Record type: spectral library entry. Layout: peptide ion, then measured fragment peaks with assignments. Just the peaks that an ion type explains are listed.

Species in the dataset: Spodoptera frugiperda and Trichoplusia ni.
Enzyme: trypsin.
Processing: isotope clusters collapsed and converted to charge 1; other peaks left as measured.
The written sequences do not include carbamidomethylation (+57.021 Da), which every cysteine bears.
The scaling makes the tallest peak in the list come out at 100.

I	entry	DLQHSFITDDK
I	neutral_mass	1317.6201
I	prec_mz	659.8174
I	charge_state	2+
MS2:
129.102 : 54% y1-H2O;
130.086 : 22% y1-NH3;
147.113 : 79% y1;
201.123 : 76% a2;
229.117 : 17% b2;
262.140 : 79% y2;
478.216 : 27% y4;
481.734 : 22% y8^2;
494.244 : 20% b4;
581.270 : 21% b5;
825.401 : 78% y7;
841.415 : 20% b7;
962.458 : 100% y8;
1057.504 : 19% b9
Assignment confidence: secure

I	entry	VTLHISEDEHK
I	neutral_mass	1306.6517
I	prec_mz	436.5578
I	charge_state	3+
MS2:
129.103 : 9% y1-H2O;
130.086 : 6% y1-NH3;
147.113 : 18% y1;
173.128 : 19% a2;
201.125 : 5% b2;
223.155 : 35% int(LH-CO);
251.150 : 49% int(LH);
266.160 : 7% y2-H2O;
267.109 : 8% int(EH);
284.172 : 26% y2;
352.198 : 59% int(TLH);
395.209 : 10% y3-H2O;
413.214 : 9% y3;
465.284 : 6% int(TLHI);
488.726 : 19% y8-H2O^2;
554.273 : 10% y9^2;
604.801 : 9% y10^2;
726.298 : 7% y6-H2O;
744.319 : 93% y6;
839.399 : 7% y7-H2O;
857.403 : 83% y7;
994.460 : 100% y8
Assignment confidence: secure

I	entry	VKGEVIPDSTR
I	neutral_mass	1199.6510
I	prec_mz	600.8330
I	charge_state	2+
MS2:
363.200 : 6% y3;
414.241 : 6% b4;
551.300 : 9% y10^2;
575.281 : 30% y5;
688.363 : 9% y6;
787.429 : 11% y7;
973.498 : 100% y9
Assignment confidence: secure

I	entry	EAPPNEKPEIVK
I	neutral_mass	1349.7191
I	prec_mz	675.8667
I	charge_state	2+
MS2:
129.102 : 2% y1-H2O;
147.113 : 5% y1;
173.091 : 2% a2;
201.088 : 2% b2;
246.182 : 4% y2;
585.356 : 4% y5;
666.861 : 4% parent-H2O^2;
713.453 : 2% y6;
1053.599 : 31% y9;
1150.646 : 100% y10
Assignment confidence: secure

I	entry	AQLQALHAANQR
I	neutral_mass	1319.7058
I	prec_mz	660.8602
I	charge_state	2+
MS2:
175.118 : 17% y1;
200.104 : 73% b2;
313.185 : 41% b3;
385.179 : 19% int(AANQ);
559.287 : 26% y5;
625.355 : 15% b6;
696.352 : 100% y6;
809.432 : 55% y7;
880.462 : 73% y8;
1008.510 : 55% y9;
1121.599 : 22% y10
Assignment confidence: secure